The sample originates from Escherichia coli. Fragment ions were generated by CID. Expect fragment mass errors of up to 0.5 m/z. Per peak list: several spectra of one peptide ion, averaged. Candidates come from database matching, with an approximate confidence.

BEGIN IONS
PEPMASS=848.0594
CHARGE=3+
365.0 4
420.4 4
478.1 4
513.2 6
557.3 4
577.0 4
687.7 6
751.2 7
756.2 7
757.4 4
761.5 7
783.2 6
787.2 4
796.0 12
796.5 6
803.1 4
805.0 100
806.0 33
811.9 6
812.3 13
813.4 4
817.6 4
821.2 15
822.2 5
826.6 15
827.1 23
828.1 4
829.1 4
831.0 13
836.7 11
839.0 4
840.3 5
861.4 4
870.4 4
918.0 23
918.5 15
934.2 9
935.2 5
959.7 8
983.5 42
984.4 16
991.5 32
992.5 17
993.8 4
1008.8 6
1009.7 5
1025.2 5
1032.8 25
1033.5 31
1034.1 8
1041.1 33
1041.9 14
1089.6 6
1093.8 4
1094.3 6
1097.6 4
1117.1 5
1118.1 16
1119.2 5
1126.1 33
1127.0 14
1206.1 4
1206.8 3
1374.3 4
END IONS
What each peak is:
420.4: y4
557.3: y5
840.3: y8
513.2: y10++
805.0: y15++
861.4: y16++
918.0: y17++
983.5: y18++
1032.8: y19++
1089.6: y20++
1118.1: y21++
365.0: b3
478.1: b4
821.2: b7
796.0: y15-H2O++
822.2: b7 iso1
Assignment: M[Oxidation]C[Carbamidomethyl]GLVMLLPHGYEGQGPEHSSAR
Est. probability: 90%
Alternatives: MC[Carbamidomethyl]GLVM[Oxidation]LLPHGYEGQGPEHSSAR - 5%
Mods: oxidation on M1 and carbamidomethylation on C2 | Monoisotopic mass: 2541.1563 Da | Explained intensity: 36% | Bonds covered: 11 of 22 | Protein: 2-oxoglutarate dehydrogenase E1 component (sucA, P0AFG3) | Protein positions: 711-733 | Residues whose order the peaks leave open: M1-C2, P9-E13, G14-Q15, G16-E18, S20-R23